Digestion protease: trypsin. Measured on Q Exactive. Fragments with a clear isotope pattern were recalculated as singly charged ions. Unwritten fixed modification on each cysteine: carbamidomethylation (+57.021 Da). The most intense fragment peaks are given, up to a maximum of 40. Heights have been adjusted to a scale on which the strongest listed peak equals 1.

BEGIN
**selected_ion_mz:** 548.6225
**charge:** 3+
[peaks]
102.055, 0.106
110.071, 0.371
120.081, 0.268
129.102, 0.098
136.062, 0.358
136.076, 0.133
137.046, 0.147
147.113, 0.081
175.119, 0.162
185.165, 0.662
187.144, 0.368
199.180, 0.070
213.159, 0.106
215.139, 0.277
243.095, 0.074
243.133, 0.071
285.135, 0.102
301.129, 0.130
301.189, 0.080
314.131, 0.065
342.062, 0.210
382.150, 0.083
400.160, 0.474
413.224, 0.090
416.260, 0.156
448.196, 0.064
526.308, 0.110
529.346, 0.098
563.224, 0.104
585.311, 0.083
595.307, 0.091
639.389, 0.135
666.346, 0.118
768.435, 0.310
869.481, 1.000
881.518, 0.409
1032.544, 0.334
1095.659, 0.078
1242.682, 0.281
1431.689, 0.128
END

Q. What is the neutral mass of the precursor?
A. 1642.846 Da, which is the difference m/z − 1.00728 multiplied by 3.

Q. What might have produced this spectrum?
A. VIDFHYPNELLQR
Confidence in the match: 99%
Next best: none close

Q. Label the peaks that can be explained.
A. imm. E 102.06 | imm. H 110.07 | imm. F 120.08 | imm. Y 136.08 | y1 175.12 | a2 185.17 | b2 213.16 | internal EL-CO 215.14 | internal EL 243.13 | internal FH 285.14 | internal HY 301.13 | internal DFH 400.16 | y3 416.26 | internal FHY 448.20 | y4 529.35 | internal DFHY 563.22 | y9++ 585.31 | y7 869.48 | y8 1032.54 | y11 1431.69

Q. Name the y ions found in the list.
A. y1, y3, y4, y7, y8, y9 and y11.

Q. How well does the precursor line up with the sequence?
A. Error -0.7 ppm vs. calculated m/z 548.6229.